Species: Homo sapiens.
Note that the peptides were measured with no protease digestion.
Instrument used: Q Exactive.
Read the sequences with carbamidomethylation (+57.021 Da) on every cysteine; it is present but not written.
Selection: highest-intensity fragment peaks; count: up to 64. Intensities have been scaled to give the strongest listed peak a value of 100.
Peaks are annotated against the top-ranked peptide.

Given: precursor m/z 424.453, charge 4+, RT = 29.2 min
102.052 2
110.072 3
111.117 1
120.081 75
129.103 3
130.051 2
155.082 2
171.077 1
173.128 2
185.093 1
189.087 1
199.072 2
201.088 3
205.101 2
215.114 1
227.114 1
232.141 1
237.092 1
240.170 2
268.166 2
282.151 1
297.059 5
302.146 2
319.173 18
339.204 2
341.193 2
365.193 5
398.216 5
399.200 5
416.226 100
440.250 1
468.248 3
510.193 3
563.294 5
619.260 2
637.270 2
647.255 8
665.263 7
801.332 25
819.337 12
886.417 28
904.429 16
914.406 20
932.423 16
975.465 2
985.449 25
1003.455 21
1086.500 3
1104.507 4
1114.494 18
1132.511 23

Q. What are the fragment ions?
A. 232.141 y2; 319.173 y3; 416.226 y4; 563.294 y5; 282.151 y5²⁺; 665.263 b6; 819.337 b8; 932.423 b9; 1003.455 b10; 1132.511 b11; 215.114 y2-NH3; 302.146 y3-NH3; 398.216 y4-H2O; 399.200 y4-NH3; 199.072 b2-H2O; 510.193 b5-H2O; 647.255 b6-H2O; 801.332 b8-H2O; 914.406 b9-H2O; 985.449 b10-H2O; 1114.494 b11-H2O; 189.087 a2; 637.270 a6; 904.429 a9; 975.465 a10; 1104.507 a11; 155.082 internal PG; 185.093 internal PS; 201.088 internal AE; 268.166 internal PGI; 339.204 internal PGIA; 341.193 internal PSR; 468.248 internal PGIAE; 110.072 immonium H; 120.081 immonium F

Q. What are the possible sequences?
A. ESSSHHPGIAEFPSRG (very high, 99%)

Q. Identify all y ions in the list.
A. y2, y3, y4 and y5.

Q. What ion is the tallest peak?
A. For m/z 416.226, the assignment is y4: the last 4 residues (PSRG), charge 1+.

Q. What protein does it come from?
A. Fibrinogen alpha chain (FGA, P02671), residues 559 to 574.

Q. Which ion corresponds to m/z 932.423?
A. It is b9 at m/z 932.423: the first 9 residues (ESSSHHPGI), charge 1+.